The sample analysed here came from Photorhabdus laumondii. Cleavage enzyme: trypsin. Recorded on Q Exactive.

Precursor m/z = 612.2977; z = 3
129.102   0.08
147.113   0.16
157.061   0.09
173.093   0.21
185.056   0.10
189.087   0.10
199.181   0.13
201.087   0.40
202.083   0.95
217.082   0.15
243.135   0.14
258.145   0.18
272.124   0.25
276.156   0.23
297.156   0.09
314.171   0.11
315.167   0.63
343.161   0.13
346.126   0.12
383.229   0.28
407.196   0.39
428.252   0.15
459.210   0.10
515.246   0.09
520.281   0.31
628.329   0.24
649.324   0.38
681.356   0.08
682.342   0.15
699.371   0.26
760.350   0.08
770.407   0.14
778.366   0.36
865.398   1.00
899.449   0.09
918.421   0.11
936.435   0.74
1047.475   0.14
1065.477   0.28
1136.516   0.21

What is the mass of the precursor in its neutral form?
In daltons, 1833.871, from (m/z − 1.00728) × 3.

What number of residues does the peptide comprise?
Residues: 17.

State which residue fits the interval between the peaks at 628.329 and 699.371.
The gap comes to 71.042. The residue that fits is alanine (A), residue mass 71.037.

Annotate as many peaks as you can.
147.113: y1; 276.156: y2; 407.196: y3; 520.281: y4; 649.324: y5; 778.366: y6; 865.398: y7; 936.435: y8; 1065.477: y9; 1136.516: y10; 202.083: b2; 315.167: b3; 428.252: b4; 628.329: b6; 699.371: b7; 770.407: b8; 899.449: b9; 129.102: y1-H2O; 258.145: y2-H2O; 760.350: y6-H2O; 918.421: y8-H2O; 1047.475: y9-H2O; 185.056: b2-NH3; 297.156: b3-H2O; 681.356: b7-H2O; 682.342: b7-NH3; 173.093: int(EA-CO); 189.087: int(SE-CO); 201.087: int(EA); 217.082: int(SE); 243.135: int(IE); 272.124: int(EAA); 314.171: int(IEA); 343.161: int(EAAA); 346.126: int(SEE); 459.210: int(SEEL)

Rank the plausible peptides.
SNLIEAAAEASEELMEK (prob. 99%)

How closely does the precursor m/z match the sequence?
The m/z should be 612.2961 in theory, so the error is +2.5 ppm.